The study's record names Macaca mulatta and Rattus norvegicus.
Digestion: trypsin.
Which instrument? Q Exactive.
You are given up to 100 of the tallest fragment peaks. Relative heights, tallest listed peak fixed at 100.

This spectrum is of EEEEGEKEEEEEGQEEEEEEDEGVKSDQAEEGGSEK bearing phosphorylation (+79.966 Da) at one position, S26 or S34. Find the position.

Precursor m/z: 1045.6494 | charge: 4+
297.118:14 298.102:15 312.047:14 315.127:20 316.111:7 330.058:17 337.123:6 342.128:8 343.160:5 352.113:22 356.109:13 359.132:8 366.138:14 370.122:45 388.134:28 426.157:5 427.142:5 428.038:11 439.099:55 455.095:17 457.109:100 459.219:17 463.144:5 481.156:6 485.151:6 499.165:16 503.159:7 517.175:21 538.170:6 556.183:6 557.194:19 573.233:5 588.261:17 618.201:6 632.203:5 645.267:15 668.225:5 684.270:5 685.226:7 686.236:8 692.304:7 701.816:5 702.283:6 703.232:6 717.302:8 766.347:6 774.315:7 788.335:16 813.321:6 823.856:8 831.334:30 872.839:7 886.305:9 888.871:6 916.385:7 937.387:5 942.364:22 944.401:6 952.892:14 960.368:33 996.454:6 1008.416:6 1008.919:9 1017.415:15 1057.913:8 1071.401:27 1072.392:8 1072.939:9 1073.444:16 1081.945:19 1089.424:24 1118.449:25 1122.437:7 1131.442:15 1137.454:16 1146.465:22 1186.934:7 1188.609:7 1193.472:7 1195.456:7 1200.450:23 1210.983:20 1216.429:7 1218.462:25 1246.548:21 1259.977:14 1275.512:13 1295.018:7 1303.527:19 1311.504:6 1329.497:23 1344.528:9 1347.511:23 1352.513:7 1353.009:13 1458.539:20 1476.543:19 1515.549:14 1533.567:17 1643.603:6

Fits S34, not S26: y5 at 557.194, y6 at 686.236 and y8 at 886.305. The site is S34: EEEEGEKEEEEEGQEEEEEEDEGVKSDQAEEGGS(ph)EK.

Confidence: confident
Peaks accounted for: 370.12 = b3-H2O, 960.37 = b8, 831.33 = b7, 388.13 = b3, 1071.40 = b9-H2O, 1218.46 = b10, 1118.45 = y11-H3PO4, 1089.42 = b9, 1200.45 = b10-H2O, 1347.51 = b11, 1329.50 = b11-H2O, 1146.47 = y21-H3PO4++, 942.36 = b8-H2O, 1246.55 = y12-H3PO4, 517.18 = b4, 315.13 = int. EGQ, 1210.98 = y22-H3PO4++, 1458.54 = b12-H2O, 1476.54 = b12, 1081.95 = y20-H3PO4++, 1303.53 = y24-H3PO4++, 557.19 = y5, 1533.57 = b13, 459.22 = y5-H3PO4, 588.26 = y6-H3PO4, 499.17 = b4-H2O, 788.34 = y8-H3PO4, 1017.42 = y19-H3PO4++, 298.10 = int. EEG-H2O, 297.12 = int. EGQ-H2O, 1259.98 = y22++, 952.89 = y18-H3PO4++, 1515.55 = b13-H2O, 1353.01 = y24++ iso1, 886.31 = y8, 1344.53 = y12, 686.24 = y6, 717.30 = y7-H3PO4, 823.86 = y16-H3PO4++, 1072.39 = b9-NH3, 1057.91 = y19-NH3++, 916.39 = y9-H3PO4, 1195.46 = y21++, 503.16 = int. EEED, 1352.51 = y24++, 1186.93 = y21-NH3++, 316.11 = int. EEG, 685.23 = b6-H2O, 1122.44 = b29+++, 1216.43 = y11, 872.84 = y16++, 766.35 = y15-H3PO4++, 703.23 = b6, 1643.60 = b14-H2O, 813.32 = b7-H2O, 556.18 = b5-H2O, 701.82 = y14-H3PO4++, 668.23 = y6-H2O